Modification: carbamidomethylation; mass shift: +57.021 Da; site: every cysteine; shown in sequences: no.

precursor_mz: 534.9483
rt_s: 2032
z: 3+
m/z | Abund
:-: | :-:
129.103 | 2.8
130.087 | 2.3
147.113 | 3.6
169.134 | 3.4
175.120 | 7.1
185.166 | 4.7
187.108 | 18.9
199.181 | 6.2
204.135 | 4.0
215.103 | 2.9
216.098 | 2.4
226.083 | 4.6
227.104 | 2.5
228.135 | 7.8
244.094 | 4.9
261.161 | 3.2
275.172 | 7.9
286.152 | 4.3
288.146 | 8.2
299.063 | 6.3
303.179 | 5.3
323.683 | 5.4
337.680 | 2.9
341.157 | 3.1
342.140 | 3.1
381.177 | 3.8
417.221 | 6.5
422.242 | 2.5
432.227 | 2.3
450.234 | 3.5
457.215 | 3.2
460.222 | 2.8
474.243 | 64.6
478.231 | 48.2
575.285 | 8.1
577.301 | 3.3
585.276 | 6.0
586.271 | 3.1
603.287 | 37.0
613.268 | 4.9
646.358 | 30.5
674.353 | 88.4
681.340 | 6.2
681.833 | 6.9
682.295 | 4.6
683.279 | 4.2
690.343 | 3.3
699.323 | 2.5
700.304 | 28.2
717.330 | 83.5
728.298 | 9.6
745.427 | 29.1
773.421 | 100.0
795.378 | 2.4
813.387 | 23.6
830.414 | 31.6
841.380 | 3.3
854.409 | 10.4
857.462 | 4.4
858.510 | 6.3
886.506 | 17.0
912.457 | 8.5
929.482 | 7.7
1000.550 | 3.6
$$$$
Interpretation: PPGPEPVVLNEGNQR, near certain, 99%
PTMs: none
Elemental formula: C69H111N21O23
Monoisotopic mass: 1601.8162 Da
Mass error: +4.3 ppm
Share of listed intensity explained: 81%
Protein: Potassium voltage-gated channel subfamily A member 10 (KCNA10, Q16322)
Position in protein: 73-87
Precursor neutral mass: 1601.823 Da
Order not shown by the fragments: P1-E5
Fragment annotation: y1+ (175.12), internal-NE-CO (216.10), internal-NE-H2O (226.08), internal-PE (227.10), internal-LN (228.14), internal-NE (244.09), y2-NH3+ (286.15), y2+ (303.18), internal-PGPE (381.18), y3+ (417.22), a5+ (450.23), y4-NH3+ (457.22), b5-H2O+ (460.22), y4+ (474.24), b5+ (478.23), b6+ (575.29), internal-PGPEPV (577.30), y5-H2O+ (585.28), y5+ (603.29), a7+ (646.36), b7+ (674.35), y6-H2O+ (699.32), y6-NH3+ (700.30), y6+ (717.33), a8+ (745.43), b8+ (773.42), y7-NH3+ (813.39), y7+ (830.41), a9+ (858.51), b9+ (886.51), y8-NH3+ (912.46), y8+ (929.48), b10+ (1000.55)

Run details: This one is from Homo sapiens. Fragmentation method: HCD.